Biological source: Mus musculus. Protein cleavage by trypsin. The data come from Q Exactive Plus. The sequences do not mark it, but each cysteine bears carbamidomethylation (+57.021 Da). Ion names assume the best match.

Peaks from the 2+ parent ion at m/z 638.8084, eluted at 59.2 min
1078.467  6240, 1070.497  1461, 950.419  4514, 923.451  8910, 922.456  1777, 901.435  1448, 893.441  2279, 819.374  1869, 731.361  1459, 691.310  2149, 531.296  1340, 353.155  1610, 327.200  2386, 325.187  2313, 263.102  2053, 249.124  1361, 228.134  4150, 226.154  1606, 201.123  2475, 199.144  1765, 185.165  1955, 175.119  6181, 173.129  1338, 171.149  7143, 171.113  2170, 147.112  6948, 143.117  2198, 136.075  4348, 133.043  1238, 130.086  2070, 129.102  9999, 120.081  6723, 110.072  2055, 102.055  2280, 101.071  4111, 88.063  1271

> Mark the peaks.
175.12: y1
531.30: y4
691.31: y5
819.37: y6
950.42: y7
1078.47: y8
199.14: b2
327.20: b3
171.15: a2
101.07: imm. Q
102.06: imm. E
133.04: imm. C(cam)

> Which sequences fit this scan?
VVQMQCNLER
Match confidence: 0.99

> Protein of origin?
Nuclear receptor-binding protein 2 (Nrbp2, Q91V36), residues 420 to 429.

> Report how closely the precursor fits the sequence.
Error in ppm: -3.2 (calculated m/z 638.8105).

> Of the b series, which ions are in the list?
b2 and b3.

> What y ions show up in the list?
y1, y4, y5, y6, y7 and y8.